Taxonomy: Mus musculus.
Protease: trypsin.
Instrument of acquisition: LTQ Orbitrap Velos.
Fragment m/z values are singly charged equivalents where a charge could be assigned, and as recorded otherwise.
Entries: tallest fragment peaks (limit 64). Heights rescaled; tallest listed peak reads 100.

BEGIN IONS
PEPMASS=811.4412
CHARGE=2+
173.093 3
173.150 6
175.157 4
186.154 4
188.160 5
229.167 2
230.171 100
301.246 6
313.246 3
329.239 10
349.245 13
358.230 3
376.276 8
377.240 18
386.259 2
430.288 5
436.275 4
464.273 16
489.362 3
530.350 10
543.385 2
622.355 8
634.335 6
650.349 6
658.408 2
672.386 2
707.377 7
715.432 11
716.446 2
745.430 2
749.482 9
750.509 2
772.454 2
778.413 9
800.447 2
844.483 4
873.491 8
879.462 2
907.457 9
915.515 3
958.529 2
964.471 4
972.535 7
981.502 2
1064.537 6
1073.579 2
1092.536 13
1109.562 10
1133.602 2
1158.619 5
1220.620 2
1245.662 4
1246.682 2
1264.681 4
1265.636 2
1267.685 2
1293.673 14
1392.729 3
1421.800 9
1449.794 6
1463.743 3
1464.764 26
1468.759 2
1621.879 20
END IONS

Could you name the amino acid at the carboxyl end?
Residue: glycine (G).

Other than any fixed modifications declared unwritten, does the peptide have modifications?
Yes, the following: a TMT 6/10/11-plex tag on the N-terminus and a TMT 6/10/11-plex tag on K9.

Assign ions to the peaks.
mz,ion
173.093,y2
530.350,y3
658.408,y4
715.432,y5
844.483,y6
915.515,y7
972.535,y8
1158.619,y9
1245.662,y10
377.240,b1
464.273,b2
650.349,b3
707.377,b4
778.413,b5
907.457,b6
964.471,b7
1092.536,b8
1449.794,b9
349.245,a1
436.275,a2
622.355,a3
879.462,a6
1064.537,a8
1421.800,a9
1621.879,p
672.386,EGQK[TMT6plex] internal
230.171,tag ion

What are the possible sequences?
[TMT6plex]-FSWGAEGQK[TMT6plex]PG (99%)

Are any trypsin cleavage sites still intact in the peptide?
Missed cleavages: none.

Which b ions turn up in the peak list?
b1, b2, b3, b4, b5, b6, b7, b8 and b9.